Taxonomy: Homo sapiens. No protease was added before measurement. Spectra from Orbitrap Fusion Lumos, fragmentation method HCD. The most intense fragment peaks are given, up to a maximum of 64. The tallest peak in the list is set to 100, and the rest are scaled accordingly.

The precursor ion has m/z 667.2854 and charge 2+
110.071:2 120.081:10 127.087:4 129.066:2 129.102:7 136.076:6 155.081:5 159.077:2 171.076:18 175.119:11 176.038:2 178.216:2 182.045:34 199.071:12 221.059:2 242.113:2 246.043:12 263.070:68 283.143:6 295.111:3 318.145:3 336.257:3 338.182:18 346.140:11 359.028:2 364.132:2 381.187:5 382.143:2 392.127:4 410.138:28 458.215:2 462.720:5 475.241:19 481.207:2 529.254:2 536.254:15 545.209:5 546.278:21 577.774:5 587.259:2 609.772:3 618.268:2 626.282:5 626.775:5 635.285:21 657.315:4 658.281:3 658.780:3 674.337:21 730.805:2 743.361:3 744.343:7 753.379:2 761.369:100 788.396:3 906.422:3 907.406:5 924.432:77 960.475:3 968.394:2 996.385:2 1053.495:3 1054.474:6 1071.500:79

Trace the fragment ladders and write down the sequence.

Converting the precursor at m/z 667.2854 (2+) to neutral mass gives 1332.556 Da.

y ions read from the C-terminal end; the starting point is water plus a proton (19.018):
y1 175.119: +156.101 = R
y2 338.182: +163.063 = Y
y3 475.241: +137.059 = H
y4 546.278: +71.037 = A
y5 674.337: +128.059 = Q
y6 761.369: +87.032 = S
y7 924.432: +163.063 = Y
y8 1071.500: +147.068 = F
Final y -> MH+: 262.06 = possibly D + M(+15.99), or M + M

For the b series, read from the N-terminus and start from a proton (1.007):
b2 263.070: +262.063 = possibly D + M(+15.99), or M + M
b3 410.138: +147.068 = F
b ion 996.385: +586.247 = residues left unassigned
MH+ less water exceeds the last b ion by 319.17, corresponding to possibly R + Y

So far the sequence reads [262.063 Da]FYSQAHYR, with masses in place of the unread parts.

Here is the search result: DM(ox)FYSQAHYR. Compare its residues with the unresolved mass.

262.063 = DM(ox) (calculated 262.062)
Total: 1332.556 Da calculated, 1332.556 Da from the precursor.

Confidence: 99%
Annotation: immonium H (110.071) | immonium F (120.081) | immonium Y (136.076) | y1 (175.119) | b2-CH4SO (199.071) | b2 (263.070) | internal M(ox)F (295.111) | y2 (338.182) | b3-CH4SO (346.140) | y6^2 (381.187) | a3 (382.143) | b3-H2O (392.127) | b3 (410.138) | y3-NH3 (458.215) | y7^2 (462.720) | y3 (475.241) | y4-NH3 (529.254) | y8^2 (536.254) | internal M(ox)FYS (545.209) | y4 (546.278) | y9-CH4SO^2 (577.774) | y9^2 (609.772) | prec-CH4SO^2 (635.285) | y5-NH3 (657.315) | prec-H2O^2 (658.281) | prec-H2O^2+i (658.780) | y5 (674.337) | y6-H2O (743.361) | y6-NH3 (744.343) | y6 (761.369) | y7-H2O (906.422) | y7-NH3 (907.406) | y7 (924.432) | a8 (968.394) | b8 (996.385) | y8-H2O (1053.495) | y8-NH3 (1054.474) | y8 (1071.500)